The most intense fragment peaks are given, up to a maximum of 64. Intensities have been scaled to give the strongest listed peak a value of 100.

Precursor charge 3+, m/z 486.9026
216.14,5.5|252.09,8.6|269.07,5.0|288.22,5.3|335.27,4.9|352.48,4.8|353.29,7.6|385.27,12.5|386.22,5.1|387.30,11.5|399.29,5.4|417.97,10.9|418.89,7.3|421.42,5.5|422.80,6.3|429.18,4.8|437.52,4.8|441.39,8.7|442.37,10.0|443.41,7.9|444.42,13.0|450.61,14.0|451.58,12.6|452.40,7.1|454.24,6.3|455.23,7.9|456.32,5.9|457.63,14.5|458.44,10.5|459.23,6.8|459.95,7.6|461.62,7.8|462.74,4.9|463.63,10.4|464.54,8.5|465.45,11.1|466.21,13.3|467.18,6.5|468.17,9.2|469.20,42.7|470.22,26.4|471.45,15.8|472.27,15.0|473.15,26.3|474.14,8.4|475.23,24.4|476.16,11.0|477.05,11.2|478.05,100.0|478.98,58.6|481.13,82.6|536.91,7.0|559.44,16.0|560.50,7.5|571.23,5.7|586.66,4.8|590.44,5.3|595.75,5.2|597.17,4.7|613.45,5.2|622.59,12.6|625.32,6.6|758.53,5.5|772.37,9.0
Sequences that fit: {"SKC(+47.98)EEM(+15.99)KATVIR": 0.85}
Matched intensity: 36%
Bond coverage: 6 of 11
Measured neutral mass: 1457.686 Da
Order not fixed by the main ion series: S1-K2, C3-E5, A8-T9, I11-R12
Explained peaks:
* 216.14 = b2
* 288.22 = y2
* 387.30 = y3
* 417.97 = y7^2
* 450.61 = b7^2
* 468.17 = a4
* 478.05 = b4-H2O or b8-NH3^2
* 481.13 = p-H2O^3
* 536.91 = b9^2
* 559.44 = y5
* 560.50 = y5 13C
* 622.59 = y10^2
* 625.32 = b5
* 772.37 = b6

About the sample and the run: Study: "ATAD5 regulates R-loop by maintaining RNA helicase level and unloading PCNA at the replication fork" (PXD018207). Sample source (organism): Homo sapiens. Experimental condition: strain: HEK293T; material: nuclear extract; extract: Strep-Tactin pull-down. The peptides come from proteins digested with trypsin. Measured on Orbitrap Fusion Lumos (CID). Fragment tolerance: 0.5 m/z.